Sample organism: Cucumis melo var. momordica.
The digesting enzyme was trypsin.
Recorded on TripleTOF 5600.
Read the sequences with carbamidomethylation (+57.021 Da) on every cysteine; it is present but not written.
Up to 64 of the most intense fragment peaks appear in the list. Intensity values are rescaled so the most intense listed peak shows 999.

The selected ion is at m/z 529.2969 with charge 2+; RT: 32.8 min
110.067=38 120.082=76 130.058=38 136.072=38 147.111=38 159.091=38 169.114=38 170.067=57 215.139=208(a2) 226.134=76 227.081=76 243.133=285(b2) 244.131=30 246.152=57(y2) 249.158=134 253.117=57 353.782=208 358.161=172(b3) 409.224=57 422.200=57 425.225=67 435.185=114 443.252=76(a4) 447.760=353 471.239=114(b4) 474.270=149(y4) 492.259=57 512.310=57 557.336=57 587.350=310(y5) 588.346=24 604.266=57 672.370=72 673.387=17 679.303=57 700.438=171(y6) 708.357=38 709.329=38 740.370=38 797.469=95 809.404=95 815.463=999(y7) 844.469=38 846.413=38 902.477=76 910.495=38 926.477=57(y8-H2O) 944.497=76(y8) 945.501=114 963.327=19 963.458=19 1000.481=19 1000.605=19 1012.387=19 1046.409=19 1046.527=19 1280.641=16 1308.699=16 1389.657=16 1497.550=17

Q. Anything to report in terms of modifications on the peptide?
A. Negative.

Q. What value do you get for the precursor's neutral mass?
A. Taking the proton mass 1.00728 off the m/z and then multiplying by 2 gives 1056.579 Da.

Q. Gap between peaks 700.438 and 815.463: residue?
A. Gap: 115.025 | Match: aspartate (D) | Residue mass: 115.027

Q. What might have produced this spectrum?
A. LEDLLEVAR 0.99

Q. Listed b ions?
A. b2, b3 and b4.

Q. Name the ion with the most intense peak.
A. m/z 815.463 is identified as y7, representing the last 7 residues (DLLEVAR), charge 1+.

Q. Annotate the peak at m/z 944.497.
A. Peak at m/z 944.497, assigned y8: the last 8 residues (EDLLEVAR), charge 1+.